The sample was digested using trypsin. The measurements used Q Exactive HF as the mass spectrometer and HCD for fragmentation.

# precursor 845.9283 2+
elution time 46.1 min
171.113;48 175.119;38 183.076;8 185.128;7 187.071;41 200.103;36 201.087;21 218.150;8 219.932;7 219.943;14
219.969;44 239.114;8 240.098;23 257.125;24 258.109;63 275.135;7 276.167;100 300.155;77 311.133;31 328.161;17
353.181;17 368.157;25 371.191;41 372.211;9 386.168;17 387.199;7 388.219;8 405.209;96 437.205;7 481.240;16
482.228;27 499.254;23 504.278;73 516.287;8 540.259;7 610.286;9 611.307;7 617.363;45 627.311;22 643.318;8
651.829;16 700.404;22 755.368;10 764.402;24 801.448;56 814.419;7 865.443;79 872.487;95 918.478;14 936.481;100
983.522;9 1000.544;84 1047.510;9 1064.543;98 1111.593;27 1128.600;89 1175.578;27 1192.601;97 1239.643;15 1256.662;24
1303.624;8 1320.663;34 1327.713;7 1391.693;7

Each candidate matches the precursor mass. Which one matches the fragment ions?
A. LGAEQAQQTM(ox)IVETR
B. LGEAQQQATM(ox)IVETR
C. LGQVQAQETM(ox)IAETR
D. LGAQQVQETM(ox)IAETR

Candidate B.

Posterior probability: 99%
Ion assignments: 171.113: b2; 175.119: y1; 183.076: int EA-18; 187.071: int GE; 200.103: int AQ; 201.087: int EA; 240.098: int GEA-18; 257.125: int QQ; 258.109: int GEA; 276.167: y2; 300.155: b3; 328.161: int AQQ; 353.181: b4-18; 371.191: b4; 386.168: int GEAQ; 387.199: y3-18; 405.209: y3; 481.240: b5-18; 482.228: b5-17; 499.254: b5; 504.278: y4; 610.286: b6-17; 617.363: y5; 627.311: b6; 651.829: y11-18(2+); 700.404: y6-64; 755.368: b7; 764.402: y6; 801.448: y7-64; 865.443: y7; 872.487: y8-64; 918.478: y8-18; 936.481: y8; 1000.544: y9-64; 1047.510: y9-17; 1064.543: y9; 1128.600: y10-64; 1175.578: y10-17; 1192.601: y10; 1256.662: y11-64; 1303.624: y11-17; 1320.663: y11; 1391.693: y12